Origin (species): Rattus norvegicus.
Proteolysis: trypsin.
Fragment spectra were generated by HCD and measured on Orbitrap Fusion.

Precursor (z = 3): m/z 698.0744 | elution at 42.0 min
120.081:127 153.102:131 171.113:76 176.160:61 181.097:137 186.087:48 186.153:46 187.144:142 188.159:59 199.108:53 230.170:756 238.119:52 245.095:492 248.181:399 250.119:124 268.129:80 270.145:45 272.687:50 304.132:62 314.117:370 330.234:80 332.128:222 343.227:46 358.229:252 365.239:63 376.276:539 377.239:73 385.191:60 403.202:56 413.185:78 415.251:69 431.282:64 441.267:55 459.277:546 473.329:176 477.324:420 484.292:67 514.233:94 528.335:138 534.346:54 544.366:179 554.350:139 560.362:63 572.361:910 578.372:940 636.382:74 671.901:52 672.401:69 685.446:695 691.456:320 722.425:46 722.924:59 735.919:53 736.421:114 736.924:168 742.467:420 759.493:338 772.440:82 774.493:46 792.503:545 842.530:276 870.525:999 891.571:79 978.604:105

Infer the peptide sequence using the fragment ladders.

From precursor m/z 698.0744 and charge 3+, the neutral mass comes to 2091.201 Da.

y ions, from the C-terminus, starting at water plus a proton (19.018):
y1 376.276: +357.258 = K(+229.16)
y2 477.324: +101.048 = T
y3 578.372: +101.048 = T
y4 691.456: +113.084 = L/I
y5 792.503: +101.047 = T
y6 891.571: +99.068 = V
y7 978.604: +87.033 = S
Subtracting the last y ion from MH+: 1113.60 = an open gap

b-ion ladder, read starting at the N-terminus, from a single proton (1.007):
b1 358.229: +357.222 = Q with the terminal +229.16
b2 459.277: +101.048 = T
b3 572.361: +113.084 = L/I
b4 685.446: +113.085 = L/I
b5 742.467: +57.021 = G
b6 870.525: +128.058 = Q

The complement of y 978.604 lies 244.09 from b 870.525: a mass that would fit D + E, or M(+15.99) + P

These singly charged ions give only part of the sequence: (tmt)-QTLLGQ[gap 244.09]SVTLTTK(tmt). I and L are not distinguished.

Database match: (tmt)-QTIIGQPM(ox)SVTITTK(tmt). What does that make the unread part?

PM(ox) accounts for the 244.09 gap (calc. 244.088).
Whole peptide: calculated 2091.202 Da, measured 2091.201.

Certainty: 0.99
Annotated peaks: 171.113 = internal IG; 186.087 = internal GQ; 230.170 = tag ion; 245.095 = internal PM(ox); 314.117 = internal PM(ox)S-H2O; 330.234 = a1+; 332.128 = internal PM(ox)S; 358.229 = b1+; 376.276 = y1+; 431.282 = a2+; 441.267 = b2-H2O+; 459.277 = b2+; 477.324 = y2+; 544.366 = a3+; 554.350 = b3-H2O+; 560.362 = y3-H2O+; 572.361 = b3+; 578.372 = y3+; 685.446 = b4+; 691.456 = y4+; 742.467 = b5+; 774.493 = y5-H2O+; 792.503 = y5+; 842.530 = a6+; 870.525 = b6+; 891.571 = y6+; 978.604 = y7+